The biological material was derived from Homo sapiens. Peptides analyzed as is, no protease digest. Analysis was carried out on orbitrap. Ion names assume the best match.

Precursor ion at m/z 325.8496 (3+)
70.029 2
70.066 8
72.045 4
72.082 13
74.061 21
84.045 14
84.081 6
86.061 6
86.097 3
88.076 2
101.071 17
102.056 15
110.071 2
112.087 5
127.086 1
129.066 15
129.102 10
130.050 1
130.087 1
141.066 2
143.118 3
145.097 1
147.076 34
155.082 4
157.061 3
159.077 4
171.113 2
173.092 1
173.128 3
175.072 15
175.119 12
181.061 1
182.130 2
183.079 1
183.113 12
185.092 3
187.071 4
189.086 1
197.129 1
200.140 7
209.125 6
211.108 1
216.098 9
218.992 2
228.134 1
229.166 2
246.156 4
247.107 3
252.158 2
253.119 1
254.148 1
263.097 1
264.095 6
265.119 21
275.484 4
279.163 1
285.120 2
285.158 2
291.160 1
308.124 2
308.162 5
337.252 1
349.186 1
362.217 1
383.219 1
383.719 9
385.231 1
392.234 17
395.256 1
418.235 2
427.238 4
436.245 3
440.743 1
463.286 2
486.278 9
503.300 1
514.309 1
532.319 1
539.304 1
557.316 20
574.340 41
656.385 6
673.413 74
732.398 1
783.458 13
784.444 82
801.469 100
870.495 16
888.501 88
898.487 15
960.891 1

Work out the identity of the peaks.
| m/z | ion |
|---|---|
| 175.119 | y1 +R |
| 246.156 | y2 +A |
| 503.300 | y4 +TR |
| 252.158 | y4++ |
| 574.340 | y5 +A |
| 673.413 | y6 +V |
| 801.469 | y7 +Q |
| 888.501 | y8 +S |
| 175.072 | b2 +SS |
| 385.231 | y3-NH3 |
| 486.278 | y4-NH3 |
| 557.316 | y5-NH3 |
| 279.163 | y5-NH3++ |
| 656.385 | y6-NH3 |
| 783.458 | y7-H2O |
| 784.444 | y7-NH3 |
| 392.234 | y7-H2O++ |
| 870.495 | y8-H2O |
| 436.245 | y8-NH3++ |
| 157.061 | b2-H2O |
| 285.120 | b3-H2O |
| 147.076 | a2 |
| 143.118 | internal VA-CO |
| 145.097 | internal AT-CO |
| 155.082 | internal AT-H2O |
| 171.113 | internal VA |
| 173.092 | internal AT |
| 200.140 | internal QV-CO |
| 216.098 | internal SQ |
| 228.134 | internal QV |
| 72.082 | imm V |
| 74.061 | imm T |
| 84.045 | imm Q-NH3 |
| 101.071 | imm Q |
| 112.087 | imm R-NH3 |

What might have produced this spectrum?
SSQVATRAR
Posterior probability: 0.99

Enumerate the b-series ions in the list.
b2.

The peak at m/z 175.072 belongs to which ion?
m/z 175.072 is b2: the first 2 residues (SS), charge 1+.